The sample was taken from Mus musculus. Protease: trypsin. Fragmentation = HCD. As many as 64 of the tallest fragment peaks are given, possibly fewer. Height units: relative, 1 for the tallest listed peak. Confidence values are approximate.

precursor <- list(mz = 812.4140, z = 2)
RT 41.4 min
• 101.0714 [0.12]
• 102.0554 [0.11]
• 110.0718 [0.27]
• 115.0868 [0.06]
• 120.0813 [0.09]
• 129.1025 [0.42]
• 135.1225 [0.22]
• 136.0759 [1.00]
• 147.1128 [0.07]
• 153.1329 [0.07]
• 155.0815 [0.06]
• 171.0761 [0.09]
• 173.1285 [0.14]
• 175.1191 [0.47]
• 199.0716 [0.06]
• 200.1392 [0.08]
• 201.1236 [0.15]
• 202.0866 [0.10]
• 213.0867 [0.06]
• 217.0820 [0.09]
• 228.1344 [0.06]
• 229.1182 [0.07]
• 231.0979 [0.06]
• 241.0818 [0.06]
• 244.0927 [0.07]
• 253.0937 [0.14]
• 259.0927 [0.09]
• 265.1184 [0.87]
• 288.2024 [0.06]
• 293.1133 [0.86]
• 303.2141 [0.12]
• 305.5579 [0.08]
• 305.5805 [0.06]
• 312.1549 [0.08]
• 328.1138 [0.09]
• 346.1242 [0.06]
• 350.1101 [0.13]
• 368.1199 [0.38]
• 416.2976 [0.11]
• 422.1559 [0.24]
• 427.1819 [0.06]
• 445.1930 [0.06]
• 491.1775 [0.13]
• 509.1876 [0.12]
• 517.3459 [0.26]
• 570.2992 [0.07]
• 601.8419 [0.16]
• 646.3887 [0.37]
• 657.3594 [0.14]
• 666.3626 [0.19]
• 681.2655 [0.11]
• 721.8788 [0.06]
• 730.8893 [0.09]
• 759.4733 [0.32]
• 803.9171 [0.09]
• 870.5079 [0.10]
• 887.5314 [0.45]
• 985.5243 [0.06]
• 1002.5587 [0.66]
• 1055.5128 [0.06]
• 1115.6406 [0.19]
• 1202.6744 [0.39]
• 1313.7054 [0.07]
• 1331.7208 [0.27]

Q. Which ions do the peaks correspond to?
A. 175.1191 y_1 +R; 303.2141 y_2 +K; 416.2976 y_3 +L; 517.3459 y_4 +T; 646.3887 y_5 +E; 759.4733 y_6 +L; 887.5314 y_7 +Q; 1002.5587 y_8 +D; 1115.6406 y_9 +L; 1202.6744 y_10 +S; 601.8419 y_10^2+; 1331.7208 y_11 +E; 666.3626 y_11^2+; 730.8893 y_12^2+ +E; 293.1133 b_2 +YE; 422.1559 b_3 +E; 509.1876 b_4 +S; 870.5079 y_7-NH3; 985.5243 y_8-NH3; 1313.7054 y_11-H2O; 657.3594 y_11-H2O^2+; 721.8788 y_12-H2O^2+; 491.1775 b_4-H2O; 265.1184 a_2; 173.1285 int(SL-CO); 199.0716 int(ES-H2O); 201.1236 int(SL); 213.0867 int(ET-H2O); 217.0820 int(ES); 229.1182 int(LD); 231.0979 int(ET); 241.0818 int(EE-H2O); 244.0927 int(DQ); 259.0927 int(EE); 328.1138 int(EES-H2O); 346.1242 int(EES); 445.1930 int(ESLD); 101.0714 imm Q; 102.0554 imm E; 136.0759 imm Y

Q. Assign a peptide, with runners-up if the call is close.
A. YEESLDQLETLKR [0.99]